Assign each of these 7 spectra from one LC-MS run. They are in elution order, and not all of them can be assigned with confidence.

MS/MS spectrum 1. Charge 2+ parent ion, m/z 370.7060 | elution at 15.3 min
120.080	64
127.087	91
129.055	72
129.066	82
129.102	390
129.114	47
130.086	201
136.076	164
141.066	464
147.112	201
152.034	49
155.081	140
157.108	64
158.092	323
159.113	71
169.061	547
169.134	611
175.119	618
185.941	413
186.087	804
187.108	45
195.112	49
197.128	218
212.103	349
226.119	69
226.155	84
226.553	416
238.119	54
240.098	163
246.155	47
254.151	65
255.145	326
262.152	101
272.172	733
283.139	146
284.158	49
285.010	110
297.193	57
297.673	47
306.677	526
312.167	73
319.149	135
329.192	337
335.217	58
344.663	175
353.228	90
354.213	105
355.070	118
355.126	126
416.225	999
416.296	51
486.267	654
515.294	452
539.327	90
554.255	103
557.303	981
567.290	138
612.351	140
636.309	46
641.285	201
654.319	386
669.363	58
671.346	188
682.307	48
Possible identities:
1. AGPVSPGR - 0.98
Bonds covered: 6 of 7
Organism: Fervidobacterium pennivorans
Stretches of unproven order: P6-G7
Peak annotations:
y4 416.225
y1 175.119
y6++ 306.677
y5 515.294
y3 329.192
y1-NH3 158.092
y6 612.351
b2 129.066
y3-NH3 312.167
b3 226.119
internal GPV 254.151
y1-H2O 157.108
y7 669.363
internal PVS 284.158
R immonium 129.114
y6-H2O++ 297.673

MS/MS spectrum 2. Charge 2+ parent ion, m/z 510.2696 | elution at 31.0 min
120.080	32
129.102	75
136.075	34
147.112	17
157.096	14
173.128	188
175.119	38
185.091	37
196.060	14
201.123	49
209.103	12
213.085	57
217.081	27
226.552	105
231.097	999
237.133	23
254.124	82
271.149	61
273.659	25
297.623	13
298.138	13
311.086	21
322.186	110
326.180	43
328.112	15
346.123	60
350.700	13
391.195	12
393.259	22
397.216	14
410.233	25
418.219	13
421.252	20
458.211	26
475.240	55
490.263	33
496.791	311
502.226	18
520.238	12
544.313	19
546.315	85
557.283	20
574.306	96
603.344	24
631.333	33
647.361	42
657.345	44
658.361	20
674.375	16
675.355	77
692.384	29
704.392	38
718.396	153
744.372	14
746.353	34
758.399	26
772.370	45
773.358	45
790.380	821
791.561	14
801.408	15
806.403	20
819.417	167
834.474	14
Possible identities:
1. TVDTIVSER - 0.85
Bonds covered: 6 of 8
Organism: Fervidobacterium pennivorans
Stretches of unproven order: T1-V2, S7-E8
Peak annotations:
a2 173.128
y7 819.417
b2 201.123
y1 175.119
y6 704.392
y4 490.263
y5 603.344
y7-H2O 801.408
b3-H2O 298.138
y3 391.195

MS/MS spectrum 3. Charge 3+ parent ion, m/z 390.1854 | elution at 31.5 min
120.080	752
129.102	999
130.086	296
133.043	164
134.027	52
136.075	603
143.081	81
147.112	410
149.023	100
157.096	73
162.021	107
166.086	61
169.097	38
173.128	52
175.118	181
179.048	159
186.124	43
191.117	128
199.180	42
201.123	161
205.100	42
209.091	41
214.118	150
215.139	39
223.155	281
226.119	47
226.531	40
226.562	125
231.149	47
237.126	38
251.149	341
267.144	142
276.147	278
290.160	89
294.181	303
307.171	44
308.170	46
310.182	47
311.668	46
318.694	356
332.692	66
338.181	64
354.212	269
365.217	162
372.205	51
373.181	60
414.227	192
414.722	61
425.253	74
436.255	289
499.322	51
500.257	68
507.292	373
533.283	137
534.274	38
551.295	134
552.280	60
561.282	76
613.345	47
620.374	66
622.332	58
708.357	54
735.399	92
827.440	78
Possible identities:
1. FKSHIVDYC(cam) - 0.35
Peak annotations:
F immonium 120.080
Y immonium 136.075
b7++ 414.227
C(cam) immonium 133.043
y1 179.048
b7 827.440
b4 500.257
internal SHI 338.181
b5 613.345
b5++ 307.171

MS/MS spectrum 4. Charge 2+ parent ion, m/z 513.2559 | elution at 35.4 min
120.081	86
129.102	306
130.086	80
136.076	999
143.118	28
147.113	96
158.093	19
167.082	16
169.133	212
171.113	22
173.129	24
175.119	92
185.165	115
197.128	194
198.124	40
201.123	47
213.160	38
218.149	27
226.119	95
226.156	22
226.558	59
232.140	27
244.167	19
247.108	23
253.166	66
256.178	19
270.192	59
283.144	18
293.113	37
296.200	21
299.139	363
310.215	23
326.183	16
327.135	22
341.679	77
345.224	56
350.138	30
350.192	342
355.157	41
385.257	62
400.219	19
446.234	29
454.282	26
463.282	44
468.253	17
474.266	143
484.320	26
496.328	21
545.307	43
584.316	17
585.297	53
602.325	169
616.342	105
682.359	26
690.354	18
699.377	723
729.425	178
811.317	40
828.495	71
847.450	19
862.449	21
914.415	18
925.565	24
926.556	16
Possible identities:
1. YYPQELGR - 0.99
Bonds covered: 7 of 7
Organism: Fervidobacterium pennivorans
Stretches of unproven order: none
Peak annotations:
Y immonium 136.076
y6 699.377
a2 299.139
y6++ 350.192
y5 602.325
y4 474.266
internal PQ 226.119
y1 175.119
y6-NH3++ 341.679
y3 345.224
y5-NH3 585.297
internal PQ-CO 198.124
internal LG-CO 143.118
y2 232.140
internal LG 171.113
b2 327.135
y7 862.449
y1-NH3 158.093
y5-H2O 584.316

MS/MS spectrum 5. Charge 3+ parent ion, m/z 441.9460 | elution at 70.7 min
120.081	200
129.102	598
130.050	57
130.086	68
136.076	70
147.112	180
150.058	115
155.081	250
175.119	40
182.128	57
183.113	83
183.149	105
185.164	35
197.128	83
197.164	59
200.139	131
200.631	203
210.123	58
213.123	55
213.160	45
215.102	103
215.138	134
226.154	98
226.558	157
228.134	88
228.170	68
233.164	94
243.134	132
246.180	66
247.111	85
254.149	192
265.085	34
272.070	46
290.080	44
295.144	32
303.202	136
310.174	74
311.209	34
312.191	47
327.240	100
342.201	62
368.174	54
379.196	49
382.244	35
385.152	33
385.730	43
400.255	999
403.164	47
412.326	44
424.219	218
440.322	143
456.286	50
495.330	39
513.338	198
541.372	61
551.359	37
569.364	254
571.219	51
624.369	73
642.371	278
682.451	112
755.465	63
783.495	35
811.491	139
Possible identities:
1. KVVLELEIPGVK - 0.99
Bonds covered: 10 of 11
Organism: Fervidobacterium pennivorans
Stretches of unproven order: K1-V2
Peak annotations:
y4 400.255
y1-H2O 129.102
b5 569.364
internal PG 155.081
y4++ 200.631
y5 513.338
internal PGV 254.149
y1 147.112
b4 440.322
b7 811.491
y3 303.202
internal LE-CO 215.138
internal LE 243.134
b6 682.451
b3 327.240
y6-H2O 624.369
b2 228.170
y1-NH3 130.086
y2 246.180
y7 755.465
internal VLE 342.201
a5 541.372
internal VL 213.160
a4 412.326
b5-H2O 551.359
internal VL-CO 185.164
a7 783.495
y4-H2O 382.244

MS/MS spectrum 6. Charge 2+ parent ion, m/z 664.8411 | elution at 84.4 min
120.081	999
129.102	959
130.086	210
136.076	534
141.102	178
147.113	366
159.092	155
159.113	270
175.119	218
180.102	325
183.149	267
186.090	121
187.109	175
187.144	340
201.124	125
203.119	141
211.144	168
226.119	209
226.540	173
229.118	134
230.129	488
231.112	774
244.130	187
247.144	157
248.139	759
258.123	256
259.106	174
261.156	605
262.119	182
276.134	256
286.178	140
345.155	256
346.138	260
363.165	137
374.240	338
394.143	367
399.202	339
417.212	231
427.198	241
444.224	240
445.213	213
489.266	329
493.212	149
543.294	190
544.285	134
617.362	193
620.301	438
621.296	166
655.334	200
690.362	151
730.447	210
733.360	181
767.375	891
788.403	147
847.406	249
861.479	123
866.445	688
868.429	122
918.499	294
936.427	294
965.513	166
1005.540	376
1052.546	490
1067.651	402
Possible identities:
1. QFSVVFMDLNK via the M+1 peak - 0.99
Bonds covered: 9 of 10
Organism: Fervidobacterium pennivorans
Stretches of unproven order: Q1-F2
Peak annotations:
F immonium 120.081
y1-H2O 129.102
y6 767.375
a2 248.139
y7 866.445
y2 261.156
y9 1052.546
y5 620.301
internal FMD 394.143
y1 147.113
y3 374.240
y4 489.266
b8-H2O 936.427
internal SV-CO 159.113
b3-NH3 346.138
b2-H2O 258.123
b2 276.134
b3-H2O 345.155
b4-H2O 444.224
b4-NH3 445.213
y1-NH3 130.086
parent-H2O++ 655.334
b5-H2O 543.294
y2-NH3 244.130
internal SV 187.109
b2-NH3 259.106
y8 965.513
internal VF 247.144
b6-H2O 690.362
internal VFMD 493.212
internal SVV 286.178
b3 363.165
internal DL 229.118
internal DL-CO 201.124

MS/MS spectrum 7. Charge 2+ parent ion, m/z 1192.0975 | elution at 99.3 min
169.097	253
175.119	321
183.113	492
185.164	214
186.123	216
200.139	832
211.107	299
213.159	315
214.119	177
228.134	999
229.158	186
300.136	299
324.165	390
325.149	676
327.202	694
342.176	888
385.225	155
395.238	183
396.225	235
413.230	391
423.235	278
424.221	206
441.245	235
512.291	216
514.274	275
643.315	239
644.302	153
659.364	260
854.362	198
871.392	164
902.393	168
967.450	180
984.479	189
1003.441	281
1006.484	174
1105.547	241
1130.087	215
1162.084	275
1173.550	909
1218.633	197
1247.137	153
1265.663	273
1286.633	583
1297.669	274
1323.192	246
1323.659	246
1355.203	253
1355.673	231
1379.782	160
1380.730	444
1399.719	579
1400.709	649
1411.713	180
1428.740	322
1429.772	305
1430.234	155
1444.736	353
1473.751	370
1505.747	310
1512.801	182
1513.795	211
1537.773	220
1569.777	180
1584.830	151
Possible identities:
1. LNVGDWDAIIIGLTGSDEPQGGR - 0.99
Bonds covered: 11 of 22
Organism: Fervidobacterium pennivorans
Stretches of unproven order: L1-N2, G4-A8, G12-L13, G15-D17, P19-G22
Peak annotations:
b2 228.134
y12 1173.550
a2 200.139
b3 327.202
y13 1286.633
y14 1399.719
y1 175.119
b2-NH3 211.107
y10 1003.441
y5 514.274
y6 643.315
y15 M+1 1513.795
b8-NH3 854.362
b9 984.479
y15 1512.801
b9-NH3 967.450
y9 902.393
b8 871.392

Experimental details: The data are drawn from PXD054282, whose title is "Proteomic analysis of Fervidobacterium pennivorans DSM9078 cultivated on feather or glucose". The specimen is from Fervidobacterium pennivorans DSM 9078. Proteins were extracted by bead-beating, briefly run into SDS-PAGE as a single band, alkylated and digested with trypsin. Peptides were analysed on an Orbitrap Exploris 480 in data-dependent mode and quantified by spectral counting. Proteins were subjected to digestion with trypsin. Spectra were acquired on Orbitrap Exploris 480.